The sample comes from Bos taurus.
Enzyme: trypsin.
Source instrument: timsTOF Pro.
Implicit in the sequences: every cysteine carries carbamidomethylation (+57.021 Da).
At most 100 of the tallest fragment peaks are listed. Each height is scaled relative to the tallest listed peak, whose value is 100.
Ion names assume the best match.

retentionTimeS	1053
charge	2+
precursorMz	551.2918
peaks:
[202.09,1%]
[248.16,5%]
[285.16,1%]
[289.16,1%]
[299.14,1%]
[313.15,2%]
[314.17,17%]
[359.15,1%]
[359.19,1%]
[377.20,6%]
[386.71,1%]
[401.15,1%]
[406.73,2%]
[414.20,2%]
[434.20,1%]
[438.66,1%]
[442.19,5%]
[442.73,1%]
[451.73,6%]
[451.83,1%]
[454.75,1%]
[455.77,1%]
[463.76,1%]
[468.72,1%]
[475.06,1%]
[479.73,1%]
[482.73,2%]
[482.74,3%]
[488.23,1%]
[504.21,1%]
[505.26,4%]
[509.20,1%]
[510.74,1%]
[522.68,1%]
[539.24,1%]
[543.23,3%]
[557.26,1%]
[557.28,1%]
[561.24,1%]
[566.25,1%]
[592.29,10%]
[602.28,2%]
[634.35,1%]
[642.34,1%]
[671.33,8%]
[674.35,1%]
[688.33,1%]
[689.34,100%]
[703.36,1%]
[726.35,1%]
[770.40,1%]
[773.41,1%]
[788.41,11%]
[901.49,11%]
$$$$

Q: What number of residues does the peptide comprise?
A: 10 amino acid residues.

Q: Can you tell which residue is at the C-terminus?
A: Residue: lysine (K).

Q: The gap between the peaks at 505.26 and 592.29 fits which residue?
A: The spacing of 87.03 matches serine (S), whose residue mass is 87.03.

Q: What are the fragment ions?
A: y2+ (248.16), y3+ (377.20), y4+ (505.26), y5+ (592.29), y6+ (689.34), y7+ (788.41), y8+ (901.49), b3+ (314.17), y3-H2O+ (359.19), y4-NH3+ (488.23), y6-H2O+ (671.33), y7-H2O+ (770.40), internal-PSQ (313.15), internal-QET (359.15), internal-PSQE (442.19)

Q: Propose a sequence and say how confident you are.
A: AELVPSQETK 0.99